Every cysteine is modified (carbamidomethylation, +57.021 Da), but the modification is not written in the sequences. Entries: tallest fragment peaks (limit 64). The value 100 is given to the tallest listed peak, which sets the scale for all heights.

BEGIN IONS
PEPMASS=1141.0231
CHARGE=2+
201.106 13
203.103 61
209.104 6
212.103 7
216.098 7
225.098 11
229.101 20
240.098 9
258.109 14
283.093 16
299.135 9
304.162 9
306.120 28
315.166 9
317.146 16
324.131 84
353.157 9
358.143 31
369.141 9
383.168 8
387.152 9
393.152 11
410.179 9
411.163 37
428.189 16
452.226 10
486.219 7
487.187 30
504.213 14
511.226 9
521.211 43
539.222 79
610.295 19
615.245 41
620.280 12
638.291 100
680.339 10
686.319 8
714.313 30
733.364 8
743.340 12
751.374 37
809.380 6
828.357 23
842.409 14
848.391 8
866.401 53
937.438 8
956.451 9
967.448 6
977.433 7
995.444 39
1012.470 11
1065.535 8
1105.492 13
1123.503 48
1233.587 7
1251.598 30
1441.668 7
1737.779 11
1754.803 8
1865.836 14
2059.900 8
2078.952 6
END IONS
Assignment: DAHSQVLDEQKPMEEQVNPS
Estimated confidence: 99%
Alternative assignments: none close
Precursor error: -0.5 ppm
Share of listed intensity explained: 85%
Bond coverage: 13 of 19
Taxon: Caenorhabditis elegans
Precursor neutral mass: 2280.032 Da
Specificity: one end was not made by the enzyme
Order not shown by the fragments: D1-H3, P12-E15, P19-S20
Ions assigned:
| m/z | ion |
|---|---|
| 201.106 | int. PM-CO |
| 203.103 | y2 |
| 209.104 | int. AH |
| 212.103 | int. NP |
| 216.098 | int. SQ |
| 225.098 | int. HS |
| 229.101 | int. PM |
| 240.098 | int. EQ-H2O |
| 258.109 | int. EQ |
| 299.135 | y3-H2O |
| 306.120 | b3-H2O |
| 315.166 | int. SQV |
| 317.146 | y3 |
| 324.131 | b3 |
| 353.157 | int. HSQ |
| 358.143 | int. PME |
| 369.141 | int. EEQ-H2O |
| 383.168 | a4 |
| 387.152 | int. EEQ |
| 393.152 | b4-H2O |
| 411.163 | b4 |
| 452.226 | int. HSQV |
| 486.219 | int. LDEQ |
| 487.187 | int. PMEE |
| 511.226 | a5 |
| 521.211 | b5-H2O |
| 539.222 | b5 |
| 610.295 | a6 |
| 615.245 | int. PMEEQ |
| 620.280 | b6-H2O |
| 638.291 | b6 |
| 714.313 | int. PMEEQV |
| 733.364 | b7-H2O |
| 751.374 | b7 |
| 848.391 | b8-H2O |
| 866.401 | b8 |
| 967.448 | a9 |
| 977.433 | b9-H2O |
| 995.444 | b9 |
| 1105.492 | b10-H2O |
| 1123.503 | b10 |
| 1233.587 | b11-H2O |
| 1251.598 | b11 |
| 1737.779 | b15 |
| 1865.836 | b16 |
| 2078.952 | b18 |

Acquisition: organism=Caenorhabditis elegans. Experimental condition: strain: syp-4::ha(ie29); gfp::cosa-1(meIs8); genotype: HA-tagged SYP-4, GFP-tagged COSA-1; material: meiotic nuclei from germline; time: young adult (48 hours after L1); medium: peptone-enriched nematode growth medium with E. coli OP50; treatment: bait: anti-HA antibody (SYP-4::HA); extract: anti-HA immunoprecipitation, in-gel digestion. Protease: chymotrypsin.